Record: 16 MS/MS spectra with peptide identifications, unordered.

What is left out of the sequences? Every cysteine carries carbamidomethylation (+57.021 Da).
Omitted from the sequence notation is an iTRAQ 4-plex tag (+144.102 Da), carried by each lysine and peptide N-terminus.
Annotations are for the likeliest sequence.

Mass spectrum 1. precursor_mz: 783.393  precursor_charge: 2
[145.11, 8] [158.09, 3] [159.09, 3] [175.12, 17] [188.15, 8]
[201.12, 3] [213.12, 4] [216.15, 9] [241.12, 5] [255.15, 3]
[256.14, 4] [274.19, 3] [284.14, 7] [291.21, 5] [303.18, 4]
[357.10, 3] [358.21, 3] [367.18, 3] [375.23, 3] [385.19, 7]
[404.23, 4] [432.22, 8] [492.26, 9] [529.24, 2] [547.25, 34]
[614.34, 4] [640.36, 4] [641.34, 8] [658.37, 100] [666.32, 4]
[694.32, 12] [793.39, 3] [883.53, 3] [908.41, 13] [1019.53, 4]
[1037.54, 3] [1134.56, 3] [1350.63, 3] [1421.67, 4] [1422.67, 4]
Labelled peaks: 175.12 [y1], 274.19 [y2], 375.23 [y3], 658.37 [y5], 1019.53 [y8], 1134.56 [y9], 1350.63 [y11], 216.15 [b1], 303.18 [b2], 432.22 [b3], 547.25 [b4], 694.32 [b5], 793.39 [b6], 908.41 [b7], 158.09 [y1-NH3], 358.21 [y3-NH3], 640.36 [y5-H2O], 641.34 [y5-NH3], 529.24 [b4-H2O], 188.15 [a1], 404.23 [a3], 666.32 [a5], 201.12 [int. TV], 256.14 [int. PW-CO], 284.14 [int. PW], 367.18 [int. PWT-H2O], 385.19 [int. PWT], 159.09 [immonium W], 145.11 [cleaved tag]
Peptide: ASEDFVDPWTVR [99%]
Explained intensity: 86% | Bonds covered: 10 of 11

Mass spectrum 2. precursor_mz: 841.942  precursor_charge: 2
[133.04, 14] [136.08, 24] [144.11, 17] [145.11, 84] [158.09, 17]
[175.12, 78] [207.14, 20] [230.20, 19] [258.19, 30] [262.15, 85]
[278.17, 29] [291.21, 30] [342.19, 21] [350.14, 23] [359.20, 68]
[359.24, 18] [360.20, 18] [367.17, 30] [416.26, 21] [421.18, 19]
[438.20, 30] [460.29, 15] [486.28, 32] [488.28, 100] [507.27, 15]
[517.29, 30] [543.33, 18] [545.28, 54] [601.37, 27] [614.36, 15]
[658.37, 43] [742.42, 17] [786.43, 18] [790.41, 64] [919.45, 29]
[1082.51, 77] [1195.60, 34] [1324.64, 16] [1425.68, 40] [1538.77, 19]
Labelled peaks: 175.12 [y1], 416.26 [y3], 790.41 [y7], 919.45 [y8], 1082.51 [y9], 1195.60 [y10], 1324.64 [y11], 1425.68 [y12], 258.19 [b1], 359.24 [b2], 488.28 [b3], 601.37 [b4], 158.09 [y1-NH3], 230.20 [a1], 460.29 [a3], 136.08 [immonium Y], 145.11 [cleaved tag]
Peptide: ITEIYEGTSEIQR [99%]
Explained intensity: 51% | Bonds covered: 8 of 12

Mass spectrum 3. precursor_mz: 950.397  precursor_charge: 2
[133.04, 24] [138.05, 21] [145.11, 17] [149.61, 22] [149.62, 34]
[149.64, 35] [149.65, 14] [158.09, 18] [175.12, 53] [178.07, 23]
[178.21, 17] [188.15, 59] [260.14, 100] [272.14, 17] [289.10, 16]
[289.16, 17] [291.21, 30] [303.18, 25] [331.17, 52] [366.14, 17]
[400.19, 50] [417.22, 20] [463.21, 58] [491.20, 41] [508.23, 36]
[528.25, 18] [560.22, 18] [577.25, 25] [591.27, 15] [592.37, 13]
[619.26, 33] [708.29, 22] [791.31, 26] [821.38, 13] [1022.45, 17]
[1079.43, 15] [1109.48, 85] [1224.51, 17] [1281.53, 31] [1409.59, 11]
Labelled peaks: 175.12 [y1], 289.16 [y2], 417.22 [y3], 577.25 [y4], 708.29 [y5], 821.38 [y6], 1022.45 [y9], 1109.48 [y10], 1224.51 [y11], 1281.53 [y12], 1409.59 [y13], 260.14 [b1], 331.17 [b2], 491.20 [b3], 619.26 [b4], 791.31 [b6], 1079.43 [b10], 158.09 [y1-NH3], 272.14 [y2-NH3], 400.19 [y3-NH3], 560.22 [y4-NH3], 303.18 [a2], 463.21 [a3], 591.27 [a4], 289.10 [int. CQ], 133.04 [immonium C(cam)], 145.11 [cleaved tag]
Peptide: DACQGDSGGSLMCQNR [99%]
Explained intensity: 71% | Bonds covered: 13 of 15

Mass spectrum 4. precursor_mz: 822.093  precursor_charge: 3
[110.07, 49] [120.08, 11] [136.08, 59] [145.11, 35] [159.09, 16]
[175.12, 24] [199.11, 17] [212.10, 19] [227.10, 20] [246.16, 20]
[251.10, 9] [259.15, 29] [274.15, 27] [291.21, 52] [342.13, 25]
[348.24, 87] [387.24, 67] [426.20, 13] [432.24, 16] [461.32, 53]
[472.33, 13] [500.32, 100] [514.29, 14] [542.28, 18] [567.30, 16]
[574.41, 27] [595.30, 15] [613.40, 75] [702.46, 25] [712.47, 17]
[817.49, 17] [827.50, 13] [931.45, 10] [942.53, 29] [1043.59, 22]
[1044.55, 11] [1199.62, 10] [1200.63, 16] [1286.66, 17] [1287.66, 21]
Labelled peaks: 291.21 [y1], 348.24 [y2], 461.32 [y3], 574.41 [y4], 702.46 [y6], 817.49 [y7], 1043.59 [y9], 274.15 [b1], 387.24 [b2], 500.32 [b3], 613.40 [b4], 712.47 [b5], 827.50 [b6], 942.53 [b7], 246.16 [a1], 472.33 [a3], 199.11 [int. PE-CO], 227.10 [int. PE], 251.10 [int. YS], 342.13 [int. DPE], 136.08 [immonium Y], 145.11 [cleaved tag]
Peptide: EIILVDDYSNDPEDGALLGK [99%]
Explained intensity: 71% | Bonds covered: 14 of 19

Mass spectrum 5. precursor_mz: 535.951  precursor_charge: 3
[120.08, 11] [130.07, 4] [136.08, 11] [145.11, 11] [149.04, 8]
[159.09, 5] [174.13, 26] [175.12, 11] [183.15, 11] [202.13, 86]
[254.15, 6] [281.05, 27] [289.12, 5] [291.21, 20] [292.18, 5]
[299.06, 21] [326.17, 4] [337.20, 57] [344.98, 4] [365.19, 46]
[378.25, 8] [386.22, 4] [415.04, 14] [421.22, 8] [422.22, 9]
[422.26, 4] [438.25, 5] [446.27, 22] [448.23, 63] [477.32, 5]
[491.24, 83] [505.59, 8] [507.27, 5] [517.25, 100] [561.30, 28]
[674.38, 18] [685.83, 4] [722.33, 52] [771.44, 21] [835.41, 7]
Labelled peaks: 175.12 [y1], 446.27 [y4], 561.30 [y5], 674.38 [y6], 771.44 [y7], 386.22 [y7++], 292.18 [b1], 421.22 [b2], 722.33 [b4], 835.41 [b5], 326.17 [int. DLP], 120.08 [immonium F], 159.09 [immonium W], 145.11 [cleaved tag]
Peptide: FEWDLPLDGTLR [99%]
Explained intensity: 25% | Bonds covered: 8 of 11

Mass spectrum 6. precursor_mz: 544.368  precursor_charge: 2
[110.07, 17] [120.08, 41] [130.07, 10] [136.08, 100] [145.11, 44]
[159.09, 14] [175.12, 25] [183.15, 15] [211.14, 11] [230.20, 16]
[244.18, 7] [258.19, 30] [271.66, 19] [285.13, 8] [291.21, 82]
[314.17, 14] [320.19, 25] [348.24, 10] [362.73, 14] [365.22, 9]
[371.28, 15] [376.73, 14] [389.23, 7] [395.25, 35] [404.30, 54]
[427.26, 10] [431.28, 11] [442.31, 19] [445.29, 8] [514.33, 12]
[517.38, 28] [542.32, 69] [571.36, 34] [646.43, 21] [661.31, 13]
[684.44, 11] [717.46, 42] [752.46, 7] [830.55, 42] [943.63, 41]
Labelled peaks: 291.21 [y1], 404.30 [y2], 517.38 [y3], 646.43 [y4], 717.46 [y5], 830.55 [y6], 258.19 [b1], 371.28 [b2], 442.31 [b3], 571.36 [b4], 684.44 [b5], 230.20 [a1], 314.17 [int. LAE], 427.26 [int. LAEI], 145.11 [cleaved tag]
Peptide: LLAEILK [98%]
Explained intensity: 46% | Bonds covered: 6 of 6

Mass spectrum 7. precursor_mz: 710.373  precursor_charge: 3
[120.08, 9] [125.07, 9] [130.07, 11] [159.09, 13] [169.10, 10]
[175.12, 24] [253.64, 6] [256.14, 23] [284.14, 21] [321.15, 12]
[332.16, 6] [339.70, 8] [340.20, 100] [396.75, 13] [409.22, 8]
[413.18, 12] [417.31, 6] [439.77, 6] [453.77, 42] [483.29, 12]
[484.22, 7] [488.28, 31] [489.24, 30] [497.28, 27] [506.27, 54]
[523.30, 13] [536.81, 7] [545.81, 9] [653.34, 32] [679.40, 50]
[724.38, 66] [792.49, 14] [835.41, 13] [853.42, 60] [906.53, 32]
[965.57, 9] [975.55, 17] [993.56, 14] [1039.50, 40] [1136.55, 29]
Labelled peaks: 175.12 [y1], 409.22 [y3], 506.27 [y4], 253.64 [y4++], 653.34 [y5], 724.38 [y6], 853.42 [y7], 1039.50 [y8], 1136.55 [y9], 417.31 [b1], 679.40 [b3], 340.20 [b3++], 792.49 [b4], 396.75 [b4++], 906.53 [b5], 453.77 [b5++], 993.56 [b6], 497.28 [b6++], 545.81 [b7++], 321.15 [y2-NH3], 489.24 [y4-NH3], 835.41 [y7-H2O], 975.55 [b6-H2O], 488.28 [b6-H2O++], 536.81 [b7-H2O++], 965.57 [a6], 169.10 [int. PA], 256.14 [int. PW-CO], 284.14 [int. PW], 332.16 [int. PAY], 413.18 [int. PWE], 484.22 [int. PWEA], 120.08 [immonium F], 159.09 [immonium W]
Peptide: KFDLNSPWEAFPAYR [99%]
Explained intensity: 93% | Bonds covered: 12 of 14

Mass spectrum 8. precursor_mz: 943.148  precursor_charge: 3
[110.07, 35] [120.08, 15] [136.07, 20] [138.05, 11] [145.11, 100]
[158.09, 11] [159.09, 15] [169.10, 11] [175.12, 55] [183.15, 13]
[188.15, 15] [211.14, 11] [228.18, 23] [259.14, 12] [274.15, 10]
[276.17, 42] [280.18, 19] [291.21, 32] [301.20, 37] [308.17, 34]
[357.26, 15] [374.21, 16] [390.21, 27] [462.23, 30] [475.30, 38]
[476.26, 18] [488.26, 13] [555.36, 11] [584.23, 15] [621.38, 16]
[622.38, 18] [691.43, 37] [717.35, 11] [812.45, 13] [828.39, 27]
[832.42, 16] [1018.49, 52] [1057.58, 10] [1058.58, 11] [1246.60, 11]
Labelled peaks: 175.12 [y1], 276.17 [y2], 462.23 [y4], 832.42 [y8], 1018.49 [y9], 1246.60 [y11], 308.17 [b1], 476.26 [b3], 158.09 [y1-NH3], 259.14 [y2-NH3], 280.18 [a1], 584.23 [int. PENQD], 691.43 [int. PALHK], 110.07 [immonium H], 136.07 [immonium Y], 159.09 [immonium W], 145.11 [cleaved tag]
Peptide: YPALHKPENQDIDWGALEGETR [90%]
Explained intensity: 56% | Bonds covered: 8 of 21

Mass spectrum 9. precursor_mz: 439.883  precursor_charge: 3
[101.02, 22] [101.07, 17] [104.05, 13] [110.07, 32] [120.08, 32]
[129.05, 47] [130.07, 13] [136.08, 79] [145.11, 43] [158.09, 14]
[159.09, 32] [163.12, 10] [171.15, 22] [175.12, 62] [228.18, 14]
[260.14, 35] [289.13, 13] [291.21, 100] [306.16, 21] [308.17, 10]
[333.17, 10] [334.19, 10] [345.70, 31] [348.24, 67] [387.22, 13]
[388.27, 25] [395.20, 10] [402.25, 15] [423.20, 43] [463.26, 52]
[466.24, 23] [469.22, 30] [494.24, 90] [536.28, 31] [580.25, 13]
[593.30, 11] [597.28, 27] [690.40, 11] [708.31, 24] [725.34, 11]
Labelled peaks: 175.12 [y1], 306.16 [y2], 469.22 [y3], 597.28 [y4], 725.34 [y5], 260.14 [b1], 423.20 [b2], 494.24 [b3], 593.30 [b4], 158.09 [y1-NH3], 289.13 [y2-NH3], 580.25 [y4-NH3], 708.31 [y5-NH3], 395.20 [a2], 466.24 [a3], 101.07 [immonium Q], 104.05 [immonium M], 136.08 [immonium Y], 145.11 [cleaved tag]
Peptide: DYAVQQYMR [99%]
Explained intensity: 49% | Bonds covered: 8 of 8

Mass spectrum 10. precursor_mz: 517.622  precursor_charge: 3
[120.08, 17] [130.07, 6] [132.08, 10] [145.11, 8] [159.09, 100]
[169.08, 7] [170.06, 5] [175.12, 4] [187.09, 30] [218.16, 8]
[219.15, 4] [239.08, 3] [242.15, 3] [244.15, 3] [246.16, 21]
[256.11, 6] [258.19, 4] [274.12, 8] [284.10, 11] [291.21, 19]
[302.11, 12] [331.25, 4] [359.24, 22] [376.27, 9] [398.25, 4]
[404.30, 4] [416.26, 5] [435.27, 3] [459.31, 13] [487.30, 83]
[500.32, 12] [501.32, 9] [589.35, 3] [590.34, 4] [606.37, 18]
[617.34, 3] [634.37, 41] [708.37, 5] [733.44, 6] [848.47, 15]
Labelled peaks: 175.12 [y1], 435.27 [y3], 708.37 [y6], 258.19 [b1], 500.32 [b3], 120.08 [immonium F], 145.11 [cleaved tag]
Peptide: LLEITEGSEFLR [90%]
Explained intensity: 9% | Bonds covered: 5 of 11

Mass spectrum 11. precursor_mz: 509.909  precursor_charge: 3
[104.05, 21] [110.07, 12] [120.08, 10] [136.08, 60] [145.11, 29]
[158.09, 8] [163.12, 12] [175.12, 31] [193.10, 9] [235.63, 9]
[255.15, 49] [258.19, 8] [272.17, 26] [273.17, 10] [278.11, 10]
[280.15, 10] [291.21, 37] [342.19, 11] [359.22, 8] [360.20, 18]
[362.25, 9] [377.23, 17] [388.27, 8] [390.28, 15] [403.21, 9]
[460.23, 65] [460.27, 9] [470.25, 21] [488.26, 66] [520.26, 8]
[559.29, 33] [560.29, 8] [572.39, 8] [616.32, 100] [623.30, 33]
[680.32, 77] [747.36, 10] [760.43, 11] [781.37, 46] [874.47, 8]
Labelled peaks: 175.12 [y1], 272.17 [y2], 403.21 [y3], 460.23 [y4], 623.30 [y5], 680.32 [y6], 781.37 [y7], 273.17 [b2], 360.20 [b3], 488.26 [b4], 559.29 [b5], 616.32 [b6], 747.36 [b7], 158.09 [y1-NH3], 255.15 [y2-NH3], 342.19 [b3-H2O], 470.25 [b4-H2O], 460.27 [a4], 278.11 [int. GYG], 104.05 [immonium M], 136.08 [immonium Y], 145.11 [cleaved tag]
Peptide: GASQAGMTGYGMPR [99%]
Explained intensity: 78% | Bonds covered: 12 of 13

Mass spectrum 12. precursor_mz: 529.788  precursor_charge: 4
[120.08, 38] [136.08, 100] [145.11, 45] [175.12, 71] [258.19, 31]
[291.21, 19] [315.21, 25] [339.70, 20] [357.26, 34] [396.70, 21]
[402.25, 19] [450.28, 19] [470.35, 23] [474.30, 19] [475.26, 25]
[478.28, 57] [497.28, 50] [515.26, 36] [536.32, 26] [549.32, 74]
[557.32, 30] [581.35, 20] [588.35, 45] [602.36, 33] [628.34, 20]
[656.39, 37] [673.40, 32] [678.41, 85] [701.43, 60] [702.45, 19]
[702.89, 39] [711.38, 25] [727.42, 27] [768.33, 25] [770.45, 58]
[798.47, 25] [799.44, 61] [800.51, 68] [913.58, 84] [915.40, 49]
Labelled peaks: 175.12 [y1], 799.44 [y7], 536.32 [y8++], 702.89 [y11++], 315.21 [b2], 478.28 [b3], 549.32 [b4], 450.28 [a3], 120.08 [immonium F], 136.08 [immonium Y], 145.11 [cleaved tag]
Peptide: GIYAYGFEKPSAIQQR [90%]
Explained intensity: 35% | Bonds covered: 7 of 15

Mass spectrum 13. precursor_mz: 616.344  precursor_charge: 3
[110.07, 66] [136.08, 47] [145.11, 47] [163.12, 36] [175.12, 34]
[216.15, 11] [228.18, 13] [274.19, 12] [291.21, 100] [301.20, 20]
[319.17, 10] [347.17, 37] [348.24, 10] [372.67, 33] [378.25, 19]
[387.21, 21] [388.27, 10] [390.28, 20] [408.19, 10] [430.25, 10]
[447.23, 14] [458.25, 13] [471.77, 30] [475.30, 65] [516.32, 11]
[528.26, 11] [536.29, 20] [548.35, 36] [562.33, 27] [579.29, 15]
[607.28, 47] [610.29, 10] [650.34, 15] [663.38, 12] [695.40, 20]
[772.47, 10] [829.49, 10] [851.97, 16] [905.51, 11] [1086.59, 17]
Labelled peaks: 291.21 [y1], 390.28 [y2], 548.35 [y4], 663.38 [y5], 905.51 [y7], 695.40 [y10++], 216.15 [b1], 387.21 [b3], 458.25 [b4], 471.77 [b7++], 536.29 [b8++], 650.34 [b10++], 274.19 [y1-NH3], 430.25 [a4], 145.11 [cleaved tag]
Peptide: AGNAPKDEIDSAVK [99%]
Explained intensity: 39% | Bonds covered: 9 of 13

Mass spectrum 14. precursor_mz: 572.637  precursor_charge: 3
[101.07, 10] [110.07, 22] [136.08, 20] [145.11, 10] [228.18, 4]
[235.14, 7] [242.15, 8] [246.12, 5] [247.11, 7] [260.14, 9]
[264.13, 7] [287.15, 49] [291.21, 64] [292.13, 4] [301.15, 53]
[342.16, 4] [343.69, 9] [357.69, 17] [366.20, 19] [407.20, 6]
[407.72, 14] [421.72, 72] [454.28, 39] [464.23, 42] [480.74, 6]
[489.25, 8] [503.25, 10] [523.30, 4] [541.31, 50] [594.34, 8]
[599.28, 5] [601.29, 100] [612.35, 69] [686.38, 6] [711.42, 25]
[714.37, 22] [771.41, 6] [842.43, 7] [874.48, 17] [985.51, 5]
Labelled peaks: 291.21 [y1], 454.28 [y2], 541.31 [y3], 612.35 [y4], 711.42 [y5], 874.48 [y6], 260.14 [b1], 407.20 [b2], 464.23 [b3], 601.29 [b4], 301.15 [b4++], 714.37 [b5], 357.69 [b5++], 842.43 [b6], 421.72 [b6++], 503.25 [b7++], 523.30 [y3-H2O], 594.34 [y4-H2O], 985.51 [y7-NH3], 686.38 [a5], 242.15 [int. IQ], 264.13 [int. QY-CO], 292.13 [int. QY], 342.16 [int. FGH], 101.07 [immonium Q], 110.07 [immonium H], 136.08 [immonium Y], 145.11 [cleaved tag]
Peptide: DFGHIQYVASYK [99%]
Explained intensity: 84% | Bonds covered: 11 of 11

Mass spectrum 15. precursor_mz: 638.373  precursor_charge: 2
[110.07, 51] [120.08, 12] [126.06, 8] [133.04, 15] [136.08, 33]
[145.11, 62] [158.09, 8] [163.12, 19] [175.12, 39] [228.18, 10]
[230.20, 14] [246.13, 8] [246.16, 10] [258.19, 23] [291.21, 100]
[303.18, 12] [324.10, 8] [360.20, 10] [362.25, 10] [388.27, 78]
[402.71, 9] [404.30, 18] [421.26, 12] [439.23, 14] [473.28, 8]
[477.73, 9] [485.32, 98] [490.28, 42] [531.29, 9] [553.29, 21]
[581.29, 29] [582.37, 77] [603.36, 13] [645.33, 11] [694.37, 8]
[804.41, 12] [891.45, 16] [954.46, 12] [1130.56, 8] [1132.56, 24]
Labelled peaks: 291.21 [y1], 388.27 [y2], 485.32 [y3], 582.37 [y4], 258.19 [b1], 421.26 [b2], 581.29 [b3], 694.37 [b4], 230.20 [a1], 553.29 [a3], 324.10 [int. YC], 133.04 [immonium C(cam)], 136.08 [immonium Y], 145.11 [cleaved tag]
Peptide: IYCLPPPK [99%]
Explained intensity: 59% | Bonds covered: 7 of 7

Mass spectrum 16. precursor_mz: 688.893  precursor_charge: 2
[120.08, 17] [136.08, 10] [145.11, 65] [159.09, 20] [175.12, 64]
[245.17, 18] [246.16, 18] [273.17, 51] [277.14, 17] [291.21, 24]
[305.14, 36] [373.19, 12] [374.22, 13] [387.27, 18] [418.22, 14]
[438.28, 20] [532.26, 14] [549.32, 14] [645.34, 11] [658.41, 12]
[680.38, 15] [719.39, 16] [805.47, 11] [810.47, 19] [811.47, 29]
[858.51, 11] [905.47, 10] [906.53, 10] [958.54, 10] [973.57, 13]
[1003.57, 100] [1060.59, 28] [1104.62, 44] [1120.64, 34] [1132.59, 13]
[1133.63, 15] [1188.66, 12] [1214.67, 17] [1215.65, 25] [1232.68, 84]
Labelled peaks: 175.12 [y1], 246.16 [y2], 658.41 [y5], 805.47 [y6], 906.53 [y7], 1003.57 [y8], 1104.62 [y9], 273.17 [b1], 374.22 [b2], 719.39 [b5], 905.47 [b6], 245.17 [a1], 680.38 [prec-NH3++], 532.26 [int. PTFW], 645.34 [int. PTFWI], 120.08 [immonium F], 159.09 [immonium W], 145.11 [cleaved tag]
Peptide: QTPTFWILAR [99%]
Explained intensity: 52% | Bonds covered: 8 of 9

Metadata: This one is from Mus musculus. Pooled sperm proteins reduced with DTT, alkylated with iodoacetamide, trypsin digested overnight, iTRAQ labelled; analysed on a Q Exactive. Recorded for this sample: material: sperm; itraq mix: Cmtm4 knockout and wild type. Proteins were proteolysed with trypsin. Instrument for these spectra: Q Exactive.